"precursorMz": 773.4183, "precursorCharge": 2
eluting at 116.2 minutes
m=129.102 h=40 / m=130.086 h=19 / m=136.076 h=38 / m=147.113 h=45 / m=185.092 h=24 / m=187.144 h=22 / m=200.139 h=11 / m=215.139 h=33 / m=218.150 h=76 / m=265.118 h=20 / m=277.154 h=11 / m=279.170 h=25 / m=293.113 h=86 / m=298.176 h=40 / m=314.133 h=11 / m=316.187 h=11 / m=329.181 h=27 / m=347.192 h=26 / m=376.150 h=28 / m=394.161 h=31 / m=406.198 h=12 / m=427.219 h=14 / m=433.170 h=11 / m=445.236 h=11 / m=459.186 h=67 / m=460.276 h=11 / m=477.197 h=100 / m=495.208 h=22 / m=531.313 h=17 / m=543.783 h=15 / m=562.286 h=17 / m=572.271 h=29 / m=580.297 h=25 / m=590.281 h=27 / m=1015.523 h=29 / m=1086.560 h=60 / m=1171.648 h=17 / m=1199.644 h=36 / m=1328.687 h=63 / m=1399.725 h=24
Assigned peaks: y1 = 147.113; y2 = 218.150; y3 = 347.192; y4 = 460.276; y5 = 531.313; b2 = 215.139; b9 = 1015.523; b10 = 1086.560; b10++ = 543.783; b11 = 1199.644; b12 = 1328.687; b13 = 1399.725; y1-H2O = 129.102; y1-NH3 = 130.086; y2-H2O = 200.139; y3-H2O = 329.181; a2 = 187.144; a11 = 1171.648
Best candidate: LTGMERDLVAIEAK, 90%
Modifications: none; Precursor mass error: -0.8 ppm; Explained intensity: 46%; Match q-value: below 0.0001; Species: Homo sapiens; Observed mass: 1544.822 Da

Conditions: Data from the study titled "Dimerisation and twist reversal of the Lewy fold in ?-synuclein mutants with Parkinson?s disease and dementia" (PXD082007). The sample material stems from Homo sapiens. Experimental condition: material: brain; extract: sarkosyl-insoluble fraction; clinical group: Parkinson's disease; method: label-free LC-MS/MS, Q Exactive Plus. The digesting enzyme was trypsin. Dissociation method: HCD.